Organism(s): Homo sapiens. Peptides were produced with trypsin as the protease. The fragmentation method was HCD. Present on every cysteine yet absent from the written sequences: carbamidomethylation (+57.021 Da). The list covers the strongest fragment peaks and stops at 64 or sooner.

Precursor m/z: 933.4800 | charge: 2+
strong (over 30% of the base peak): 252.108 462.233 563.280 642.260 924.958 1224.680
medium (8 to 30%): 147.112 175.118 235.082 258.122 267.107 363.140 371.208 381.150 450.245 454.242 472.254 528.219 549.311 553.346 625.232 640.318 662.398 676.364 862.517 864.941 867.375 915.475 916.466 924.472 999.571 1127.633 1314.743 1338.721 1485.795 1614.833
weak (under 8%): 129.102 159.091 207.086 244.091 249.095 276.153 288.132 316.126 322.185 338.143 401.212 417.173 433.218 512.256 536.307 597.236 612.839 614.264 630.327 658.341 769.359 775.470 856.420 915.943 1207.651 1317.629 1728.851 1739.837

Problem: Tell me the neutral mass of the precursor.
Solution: With 1.00728 as the proton mass, (m/z − 1.00728) × 2 = 1864.945 Da.

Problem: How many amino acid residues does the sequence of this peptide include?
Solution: 15 residues.

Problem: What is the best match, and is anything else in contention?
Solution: HNEFNPQHSLLVQFR (prob. 90%)

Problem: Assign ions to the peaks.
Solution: y1 = 175.118, b2-NH3 = 235.082, int(NE) = 244.091, b2 = 252.108, y2 = 322.185, b3-H2O = 363.140, b3 = 381.150, y3-NH3 = 433.218, y3 = 450.245, b4 = 528.219, y4 = 549.311, y10++ = 612.839, a5 = 614.264, b5-NH3 = 625.232, b5 = 642.260, y5 = 662.398, y6 = 775.470, y14-NH3++ = 856.420, y7 = 862.517, y14++ = 864.941, b7 = 867.375, parent-H2O++ = 924.472, parent-NH3++ = 924.958, y8 = 999.571, y9 = 1127.633, y10-NH3 = 1207.651, y10 = 1224.680, b11 = 1317.629, y11 = 1338.721, y12 = 1485.795, y13 = 1614.833

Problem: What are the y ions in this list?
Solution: y1, y2, y3, y4, y5, y6, y7, y8, y9, y10, y11, y12, y13 and y14.

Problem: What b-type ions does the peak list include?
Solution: b2, b3, b4, b5, b7 and b11.